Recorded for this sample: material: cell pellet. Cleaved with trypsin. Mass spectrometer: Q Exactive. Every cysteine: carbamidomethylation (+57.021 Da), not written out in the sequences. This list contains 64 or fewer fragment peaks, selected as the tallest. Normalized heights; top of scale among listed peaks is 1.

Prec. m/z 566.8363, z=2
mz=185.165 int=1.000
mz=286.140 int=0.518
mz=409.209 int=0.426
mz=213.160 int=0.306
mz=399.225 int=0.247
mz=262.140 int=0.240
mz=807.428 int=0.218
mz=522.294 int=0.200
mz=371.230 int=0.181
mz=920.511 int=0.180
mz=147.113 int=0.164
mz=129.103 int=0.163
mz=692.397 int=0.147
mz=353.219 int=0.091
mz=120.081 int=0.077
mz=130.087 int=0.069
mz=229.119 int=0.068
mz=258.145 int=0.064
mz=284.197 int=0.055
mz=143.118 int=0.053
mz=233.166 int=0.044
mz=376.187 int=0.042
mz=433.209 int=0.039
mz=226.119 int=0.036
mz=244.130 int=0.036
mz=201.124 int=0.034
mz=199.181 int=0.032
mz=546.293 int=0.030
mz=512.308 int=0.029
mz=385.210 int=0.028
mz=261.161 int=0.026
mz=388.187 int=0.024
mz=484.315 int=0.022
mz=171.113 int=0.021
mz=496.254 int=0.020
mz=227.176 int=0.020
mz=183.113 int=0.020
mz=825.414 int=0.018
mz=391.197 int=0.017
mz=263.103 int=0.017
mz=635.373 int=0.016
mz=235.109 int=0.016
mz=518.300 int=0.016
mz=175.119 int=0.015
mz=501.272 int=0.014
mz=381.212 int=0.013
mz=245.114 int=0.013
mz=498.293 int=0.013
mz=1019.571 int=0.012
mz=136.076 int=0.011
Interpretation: LVIDGIIFDK [confident]
Modified residues: none
Molecular formula: C54H89N11O15
Matched intensity: 88%
Bond coverage: 9 of 9
Measured neutral mass: 1131.658 Da
Residues the ladder does not order: none
Peak annotations:
- a2, 185.165
- internal-IDG, 286.140
- y3, 409.209
- b2, 213.160
- internal-IDGI, 399.225
- y2, 262.140
- y7, 807.428
- y4, 522.294
- y8, 920.511
- y1, 147.113
- y1-H2O, 129.103
- y6, 692.397
- imm. F, 120.081
- y1-NH3, 130.087
- internal-ID, 229.119
- internal-GII, 284.197
- internal-GI-CO, 143.118
- internal-IF-CO, 233.166
- internal-IFD, 376.187
- y2-H2O, 244.130
- internal-ID-CO, 201.124
- internal-II-CO, 199.181
- internal-VIDG, 385.210
- internal-IF, 261.161
- internal-GI, 171.113
- internal-II, 227.176
- y3-H2O, 391.197
- internal-FD, 263.103
- y5, 635.373
- internal-FD-CO, 235.109
- y2-NH3, 245.114
- b5, 498.293
- y9, 1019.571